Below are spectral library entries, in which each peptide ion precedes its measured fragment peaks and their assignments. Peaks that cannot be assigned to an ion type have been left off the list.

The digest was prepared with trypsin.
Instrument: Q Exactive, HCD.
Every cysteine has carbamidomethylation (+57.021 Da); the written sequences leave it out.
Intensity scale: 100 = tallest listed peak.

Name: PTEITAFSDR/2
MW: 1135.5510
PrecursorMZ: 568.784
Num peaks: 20
84.05 16 imm E-18
86.10 100 imm L/I
102.06 13 imm E
112.09 9 imm R-17
120.08 28 imm F
158.09 10 y1-17
171.11 33 a2
175.12 50 y1
181.10 15 b2-18
199.11 24 b2
310.14 18 b3-18
328.15 20 b3
377.18 5 y3
441.24 6 b4
524.25 10 y4
595.28 17 y5
696.33 43 y6
809.42 22 y7
938.46 31 y8
1039.50 28 y9
P(correct): 99%

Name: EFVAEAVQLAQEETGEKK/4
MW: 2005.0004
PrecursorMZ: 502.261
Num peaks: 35
147.11 24 y1
249.12 33 a2
272.12 30 AEA internal
275.21 24 y2
277.12 30 b2
300.16 17 VAE internal
313.19 16 QLA internal
358.18 40 b3-18
371.19 21 VAEA internal
376.18 25 b3
429.22 25 b4-18
447.22 13 b4
461.27 18 y4
465.73 22 y8-18^2+
466.23 40 y8-17^2+
474.73 12 y8^2+
510.25 53 y9^2+
558.26 22 b5-18
562.32 38 y5
566.80 53 y10^2+
576.28 23 b5
619.31 12 a6
621.82 56 y11-18^2+
622.32 100 y11-17^2+
629.29 19 b6-18
630.83 31 y11^2+
647.30 53 b6
680.36 13 y12^2+
691.37 31 y6
715.88 14 y13^2+
820.40 61 y7
931.44 19 y8-17
948.47 25 y8
1019.50 41 y9
1132.58 16 y10
P(correct): 99%

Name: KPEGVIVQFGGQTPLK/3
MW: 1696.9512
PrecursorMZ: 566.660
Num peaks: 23
120.08 81 imm F
129.10 37 y1-18
130.09 13 y1-17
147.11 21 y1
169.10 16 b3-18^2+
226.16 9 b2
355.20 14 b3
357.25 43 y3
383.19 11 PEGV internal
395.19 10 b4-17
458.30 10 y4
479.26 16 y9-18^2+
496.28 10 PEGVI internal
511.29 30 b5
624.37 100 b6
643.38 19 y6
700.40 80 y7
723.44 43 b7
767.43 11 b15-18^2+
847.47 64 y8
851.50 25 b8
958.50 22 y9-17
975.53 11 y9
P(correct): 99%